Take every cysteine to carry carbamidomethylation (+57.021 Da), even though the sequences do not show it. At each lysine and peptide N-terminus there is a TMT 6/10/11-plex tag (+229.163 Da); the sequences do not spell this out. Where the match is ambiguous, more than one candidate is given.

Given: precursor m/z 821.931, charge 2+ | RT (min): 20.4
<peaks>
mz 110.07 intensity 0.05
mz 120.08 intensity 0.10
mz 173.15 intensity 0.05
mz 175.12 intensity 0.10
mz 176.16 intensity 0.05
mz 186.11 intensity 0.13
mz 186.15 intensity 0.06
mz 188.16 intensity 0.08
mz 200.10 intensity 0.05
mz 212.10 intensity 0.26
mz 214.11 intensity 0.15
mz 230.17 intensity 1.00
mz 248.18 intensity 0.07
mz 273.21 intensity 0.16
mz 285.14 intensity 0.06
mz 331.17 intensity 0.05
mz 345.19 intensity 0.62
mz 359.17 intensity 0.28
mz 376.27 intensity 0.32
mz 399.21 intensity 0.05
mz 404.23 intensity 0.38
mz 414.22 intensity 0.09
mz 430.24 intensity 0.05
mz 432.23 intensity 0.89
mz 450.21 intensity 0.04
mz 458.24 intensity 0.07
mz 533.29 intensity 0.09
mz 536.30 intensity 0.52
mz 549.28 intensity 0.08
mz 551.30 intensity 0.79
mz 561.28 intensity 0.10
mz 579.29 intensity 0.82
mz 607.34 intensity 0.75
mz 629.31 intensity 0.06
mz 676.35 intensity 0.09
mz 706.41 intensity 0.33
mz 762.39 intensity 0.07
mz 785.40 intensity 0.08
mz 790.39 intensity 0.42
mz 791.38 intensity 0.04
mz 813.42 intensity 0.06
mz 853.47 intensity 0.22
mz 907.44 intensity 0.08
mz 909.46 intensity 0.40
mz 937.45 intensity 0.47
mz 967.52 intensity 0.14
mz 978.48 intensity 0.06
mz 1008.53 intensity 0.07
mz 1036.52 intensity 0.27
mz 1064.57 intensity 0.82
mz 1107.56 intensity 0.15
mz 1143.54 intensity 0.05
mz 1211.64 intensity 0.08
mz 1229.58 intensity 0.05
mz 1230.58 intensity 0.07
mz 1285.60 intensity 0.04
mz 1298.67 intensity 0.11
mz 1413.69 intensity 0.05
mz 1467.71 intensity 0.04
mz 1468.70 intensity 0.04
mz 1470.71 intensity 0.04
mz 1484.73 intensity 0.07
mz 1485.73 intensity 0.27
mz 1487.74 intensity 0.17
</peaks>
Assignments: Imm-F (120.08); internal PN (212.10); whole tag (230.17); b1 (345.19); internal FPN (359.17); y1 (376.27); a2 (404.23); b2-H2O (414.22); b2 (432.23); internal PNFV (458.24); y2 (536.30); a3 (551.30); b3-H2O (561.28); b3 (579.29); y3 (607.34); b4 (676.35); y4 (706.41); a5 (762.39); b5 (790.39); prec-NH3++ (813.42); y5 (853.47); a6 (909.46); b6 (937.45); y6 (967.52); a7 (1008.53); b7 (1036.52); y7 (1064.57); b8 (1107.56); y8 (1211.64); y9 (1298.67)
Best match: DSFPNFVACK [almost certain, 99%]
Explained intensity: 80%
Backbone bonds with an ion: 9 of 9
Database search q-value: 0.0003
Measured neutral mass: 1641.847 Da
Residues the ladder does not order: none

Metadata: Peptides were produced with trypsin as the protease. Spectra were acquired by HCD fragmentation.